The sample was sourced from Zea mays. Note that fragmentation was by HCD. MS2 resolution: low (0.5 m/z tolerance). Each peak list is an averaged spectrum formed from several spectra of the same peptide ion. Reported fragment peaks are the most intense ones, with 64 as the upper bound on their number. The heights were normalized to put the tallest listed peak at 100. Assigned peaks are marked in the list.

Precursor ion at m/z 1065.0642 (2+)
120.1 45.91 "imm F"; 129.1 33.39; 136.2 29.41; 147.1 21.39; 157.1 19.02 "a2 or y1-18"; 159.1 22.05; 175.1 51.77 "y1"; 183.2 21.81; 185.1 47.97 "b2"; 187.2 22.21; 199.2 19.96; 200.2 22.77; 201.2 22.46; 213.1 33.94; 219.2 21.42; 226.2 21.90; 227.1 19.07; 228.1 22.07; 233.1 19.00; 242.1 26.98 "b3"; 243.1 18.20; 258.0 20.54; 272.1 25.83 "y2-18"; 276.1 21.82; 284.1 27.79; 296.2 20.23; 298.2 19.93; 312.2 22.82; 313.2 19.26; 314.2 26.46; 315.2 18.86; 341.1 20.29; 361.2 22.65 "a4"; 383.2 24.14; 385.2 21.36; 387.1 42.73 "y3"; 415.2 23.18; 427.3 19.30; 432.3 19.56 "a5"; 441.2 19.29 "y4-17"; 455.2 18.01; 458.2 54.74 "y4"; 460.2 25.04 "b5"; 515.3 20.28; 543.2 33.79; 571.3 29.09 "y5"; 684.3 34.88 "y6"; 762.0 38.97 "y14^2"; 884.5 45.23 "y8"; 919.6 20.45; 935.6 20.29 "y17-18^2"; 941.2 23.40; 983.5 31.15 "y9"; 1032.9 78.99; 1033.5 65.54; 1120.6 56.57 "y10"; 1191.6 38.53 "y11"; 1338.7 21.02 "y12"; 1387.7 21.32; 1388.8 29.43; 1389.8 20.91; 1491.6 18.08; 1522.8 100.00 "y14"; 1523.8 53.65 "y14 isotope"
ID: ALGFAM[Oxidation]PSFAHVSLILAPDR
Match confidence: near certain
Chemical formula: C98H153N25O26S; Monoisotopic mass: 2128.1139 Da; Intensity explained: 46%